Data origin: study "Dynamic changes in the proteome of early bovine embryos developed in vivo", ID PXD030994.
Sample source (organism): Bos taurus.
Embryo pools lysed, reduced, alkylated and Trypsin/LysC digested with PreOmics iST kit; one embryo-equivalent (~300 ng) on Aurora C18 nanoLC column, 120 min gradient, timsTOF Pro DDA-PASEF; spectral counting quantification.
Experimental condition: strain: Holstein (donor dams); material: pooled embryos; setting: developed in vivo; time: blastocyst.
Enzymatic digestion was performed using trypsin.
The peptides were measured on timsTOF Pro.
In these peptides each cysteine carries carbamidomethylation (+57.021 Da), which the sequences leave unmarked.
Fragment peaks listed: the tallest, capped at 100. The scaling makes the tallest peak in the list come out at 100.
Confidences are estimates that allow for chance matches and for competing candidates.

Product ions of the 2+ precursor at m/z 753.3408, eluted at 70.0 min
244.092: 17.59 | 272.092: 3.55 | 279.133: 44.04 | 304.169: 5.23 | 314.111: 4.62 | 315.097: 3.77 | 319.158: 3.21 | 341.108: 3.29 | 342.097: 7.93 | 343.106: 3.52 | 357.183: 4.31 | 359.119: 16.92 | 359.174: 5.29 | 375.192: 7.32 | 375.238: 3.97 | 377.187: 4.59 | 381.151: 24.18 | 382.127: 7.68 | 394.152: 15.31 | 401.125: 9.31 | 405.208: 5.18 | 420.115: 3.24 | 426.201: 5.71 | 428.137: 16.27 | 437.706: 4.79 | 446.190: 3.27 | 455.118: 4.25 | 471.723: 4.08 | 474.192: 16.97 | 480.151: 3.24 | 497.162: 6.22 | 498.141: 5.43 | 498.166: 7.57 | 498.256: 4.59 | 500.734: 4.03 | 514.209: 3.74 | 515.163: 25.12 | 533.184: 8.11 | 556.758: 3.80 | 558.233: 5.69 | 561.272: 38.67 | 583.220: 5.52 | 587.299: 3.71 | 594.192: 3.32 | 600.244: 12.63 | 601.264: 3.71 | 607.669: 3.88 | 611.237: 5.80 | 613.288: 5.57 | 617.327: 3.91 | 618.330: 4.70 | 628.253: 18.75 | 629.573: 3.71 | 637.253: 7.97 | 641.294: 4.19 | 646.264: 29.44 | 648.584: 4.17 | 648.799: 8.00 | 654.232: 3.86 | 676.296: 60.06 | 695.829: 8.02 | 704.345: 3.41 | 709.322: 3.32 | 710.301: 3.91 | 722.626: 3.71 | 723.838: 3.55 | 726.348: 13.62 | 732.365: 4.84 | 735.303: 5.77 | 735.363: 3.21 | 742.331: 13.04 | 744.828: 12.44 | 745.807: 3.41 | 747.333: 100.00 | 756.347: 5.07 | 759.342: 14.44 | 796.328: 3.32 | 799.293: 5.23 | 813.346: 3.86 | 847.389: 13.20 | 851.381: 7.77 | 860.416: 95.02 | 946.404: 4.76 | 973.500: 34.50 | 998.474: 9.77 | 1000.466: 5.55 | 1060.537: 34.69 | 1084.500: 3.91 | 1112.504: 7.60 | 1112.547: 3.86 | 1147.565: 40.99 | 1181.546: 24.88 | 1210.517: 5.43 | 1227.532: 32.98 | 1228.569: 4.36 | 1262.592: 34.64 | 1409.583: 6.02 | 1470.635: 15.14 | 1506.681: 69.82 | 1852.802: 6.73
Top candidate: DQDSSLLADWAER, 99%
Modifications: none | Formula: C63H96N18O25 | Monoisotopic mass: 1504.6794 Da | Intensity explained: 52% | Cleavages seen: 10 of 12 | Protein: NACHT, LRR and PYD domains-containing protein 5 (NLRP5, Q647I9) | Residues: 273-285 | Organism: Bos taurus | Measured neutral mass: 1504.667 Da | Order not fixed by the main ion series: A11-R13
Marked peaks:
- b2, 244.09
- b3-H2O, 341.11
- b3-NH3, 342.10
- y3-H2O, 357.18
- b3, 359.12
- y3, 375.19
- b4-H2O, 428.14
- b5-H2O, 515.16
- b5, 533.18
- y4, 561.27
- b6-H2O, 628.25
- b6, 646.26
- y5, 676.30
- y12++, 695.83
- b7-NH3, 742.33
- precursor-NH3++, 744.83
- y6, 747.33
- b7, 759.34
- b8-NH3, 813.35
- y7, 860.42
- y8, 973.50
- y9, 1060.54
- y10, 1147.57
- y11, 1262.59